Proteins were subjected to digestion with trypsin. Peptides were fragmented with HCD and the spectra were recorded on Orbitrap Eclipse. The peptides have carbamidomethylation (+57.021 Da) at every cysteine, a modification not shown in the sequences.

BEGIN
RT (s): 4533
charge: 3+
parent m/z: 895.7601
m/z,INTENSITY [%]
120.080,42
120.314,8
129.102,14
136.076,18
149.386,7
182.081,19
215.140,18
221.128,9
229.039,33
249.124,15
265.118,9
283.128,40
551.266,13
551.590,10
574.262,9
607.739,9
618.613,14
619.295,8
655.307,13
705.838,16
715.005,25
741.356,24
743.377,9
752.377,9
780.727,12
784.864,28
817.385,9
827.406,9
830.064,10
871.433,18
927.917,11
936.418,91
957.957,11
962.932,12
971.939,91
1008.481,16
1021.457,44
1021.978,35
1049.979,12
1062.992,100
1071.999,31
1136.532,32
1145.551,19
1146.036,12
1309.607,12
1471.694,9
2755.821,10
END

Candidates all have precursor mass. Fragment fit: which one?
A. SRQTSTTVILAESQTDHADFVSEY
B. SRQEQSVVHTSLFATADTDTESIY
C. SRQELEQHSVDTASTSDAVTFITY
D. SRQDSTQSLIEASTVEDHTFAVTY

Option: C; peptide: SRQELEQHSVDTASTSDAVTFITY. Matched fragment ions of the b and y series: 1 for A, 1 for B, 15 for C and 3 for D.

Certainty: secure
Matched peaks: 120.080 imm(F) | 136.076 imm(Y) | 182.081 y1 | 215.140 int. IT | 221.128 int. TF-CO | 249.124 int. TF | 265.118 y2-H2O | 283.128 y2 | 655.307 b11(2+) | 705.838 b12(2+) | 741.356 b13(2+) | 743.377 b6 | 784.864 b14(2+) | 871.433 b7 | 927.917 b17-NH3(2+) | 936.418 b17(2+) | 962.932 b18-H2O(2+) | 971.939 b18(2+) | 1008.481 b8 | 1021.457 b19(2+) | 1062.992 b20-H2O(2+) | 1071.999 b20(2+) | 1136.532 b21-H2O(2+) | 1145.551 b21(2+) | 1309.607 b11